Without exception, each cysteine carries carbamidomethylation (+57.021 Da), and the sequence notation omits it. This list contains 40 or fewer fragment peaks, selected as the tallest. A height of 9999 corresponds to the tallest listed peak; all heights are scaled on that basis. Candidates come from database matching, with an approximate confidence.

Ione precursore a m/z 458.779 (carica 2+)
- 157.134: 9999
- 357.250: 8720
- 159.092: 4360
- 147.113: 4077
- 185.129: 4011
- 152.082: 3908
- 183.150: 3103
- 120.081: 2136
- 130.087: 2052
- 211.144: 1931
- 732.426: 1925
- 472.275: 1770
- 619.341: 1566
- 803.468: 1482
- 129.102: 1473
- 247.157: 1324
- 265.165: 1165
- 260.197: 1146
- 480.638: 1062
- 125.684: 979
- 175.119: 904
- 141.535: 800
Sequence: LALFDPIK
Posterior probability: 99%
Close rivals: none close
Formula: C45H73N9O11
Share of listed intensity explained: 76%
From protein: AbrB/MazE/SpoVT family DNA-binding domain-containing protein (pemI, Q7WWW2)
Species: Cupriavidus necator
Measured neutral mass: 915.543 Da
Order taken from the database: none
Annotation:
- 157.134: 9999 (a2+)
- 357.250: 8720 (y3+)
- 159.092: 4360 (n/a)
- 147.113: 4077 (y1+)
- 185.129: 4011 (b2+)
- 152.082: 3908 (n/a)
- 183.150: 3103 (internal-PI-CO)
- 120.081: 2136 (immonium F)
- 130.087: 2052 (y1-NH3+)
- 211.144: 1931 (internal-PI)
- 732.426: 1925 (y6+)
- 472.275: 1770 (y4+)
- 619.341: 1566 (y5+)
- 803.468: 1482 (y7+)
- 129.102: 1473 (y1-H2O+)
- 247.157: 1324 (n/a)
- 265.165: 1165 (n/a)
- 260.197: 1146 (y2+)
- 480.638: 1062 (n/a)
- 125.684: 979 (n/a)
- 175.119: 904 (n/a)
- 141.535: 800 (n/a)

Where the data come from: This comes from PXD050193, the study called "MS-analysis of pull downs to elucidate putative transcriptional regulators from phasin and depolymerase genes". The analysed material came from Cupriavidus necator H16. Digestion: trypsin. Analysis was carried out on Q Exactive HF. The software merged each recognised isotope cluster into one peak at charge 1.